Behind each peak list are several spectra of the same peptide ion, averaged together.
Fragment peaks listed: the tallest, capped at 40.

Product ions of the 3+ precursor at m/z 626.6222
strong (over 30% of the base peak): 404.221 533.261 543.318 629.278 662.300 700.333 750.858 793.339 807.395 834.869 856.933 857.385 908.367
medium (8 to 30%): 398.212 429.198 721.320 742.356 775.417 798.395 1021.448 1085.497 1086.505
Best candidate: FHLAC(+57.02)IDIDMEETQR
Probability correct: 99%
Modified residues: carbamidomethylation on C5
Chemical formula: C79H124N22O27S2
Matched intensity: 64%
Order taken from the database: F1-L3, A4-C5, T13-R15
Identified fragments: 662.300 y5 | 857.385 b7 | 908.367 y7 | 793.339 y6 | 629.278 b5 | 533.261 y4 | 404.221 y3 | 742.356 b6 | 1086.505 b9 isotope | 429.198 b7++ | 398.212 b3 | 1085.497 b9 | 1021.448 y8

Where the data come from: The sample was taken from Zea mays. Fragmented using CID.